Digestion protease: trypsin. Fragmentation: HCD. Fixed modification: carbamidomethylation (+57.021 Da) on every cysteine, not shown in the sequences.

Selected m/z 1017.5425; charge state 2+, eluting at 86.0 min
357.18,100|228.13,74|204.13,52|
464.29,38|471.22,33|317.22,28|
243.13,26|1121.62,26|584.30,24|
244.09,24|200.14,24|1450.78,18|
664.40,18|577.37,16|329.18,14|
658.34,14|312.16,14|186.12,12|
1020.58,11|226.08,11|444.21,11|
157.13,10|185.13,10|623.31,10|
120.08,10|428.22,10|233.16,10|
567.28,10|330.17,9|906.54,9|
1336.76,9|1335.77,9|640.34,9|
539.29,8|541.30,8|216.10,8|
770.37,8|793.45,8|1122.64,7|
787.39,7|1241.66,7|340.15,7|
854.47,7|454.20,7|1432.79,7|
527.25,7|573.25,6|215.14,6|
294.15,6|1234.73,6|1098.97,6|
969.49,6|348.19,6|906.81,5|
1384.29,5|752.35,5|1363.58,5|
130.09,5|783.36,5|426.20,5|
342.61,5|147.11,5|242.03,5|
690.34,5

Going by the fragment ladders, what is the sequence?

For the precursor at m/z 1017.5425 in charge state 2+, the neutral mass is 2033.070 Da.

Reading from the C-terminal end, the y series starts at water plus a proton (19.018):
y1 147.11: +128.09 = K
y2 204.13: +57.02 = G
y3 317.22: +113.09 = L/I
y4 464.29: +147.07 = F
y5 577.37: +113.08 = L/I
y6 664.40: +87.03 = S
y7 793.45: +129.05 = E
y9 1020.58: +227.13 = a gap (could be A + R, or L/I + N, or Q + V, in either order)
y10 1121.62: +101.04 = T
y 1450.78: +329.16 = a stretch of undetermined residues
The gap from the last y ion to the whole peptide (MH+) is 583.30, which corresponds to a stretch of undetermined residues

b ions in order from the N-terminus, measured from a proton (1.007):
b2 228.13: +227.12 = a gap (could be A + R, or L/I + N, or Q + V, in either order)
b3 357.18: +129.05 = E
b4 471.22: +114.04 = N
b5 584.30: +113.08 = L/I

That gives <227.12>ENL<329.16>T<227.13>ESLFLGK; these steps do not settle the rest. Read L as L or I.

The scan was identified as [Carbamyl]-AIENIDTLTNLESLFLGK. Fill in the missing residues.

Gap 227.12 -> [Carbamyl]-AI (227.127)
Gap 329.16 -> DTL (329.159)
Gap 227.13 -> NL (227.127)
Total: 2033.068 Da calculated, 2033.070 Da from the precursor.

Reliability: confident, 99%
Peak assignments: 120.08 Imm-F; 130.09 y1-NH3; 147.11 y1; 186.12 y2-H2O; 200.14 a2; 204.13 y2; 215.14 internal-TL; 216.10 internal-TN; 226.08 internal-EN-H2O; 228.13 b2; 243.13 internal-IE; 244.09 internal-EN; 312.16 internal-IDT-H2O; 317.22 y3; 329.18 a3; 330.17 internal-IDT; 348.19 internal-SLF; 357.18 b3; 444.21 internal-NIDT; 454.20 b4-NH3; 464.29 y4; 471.22 b4; 567.28 b5-NH3; 577.37 y5; 584.30 b5; 664.40 y6; 793.45 y7; 1020.58 y9; 1121.62 y10; 1450.78 y13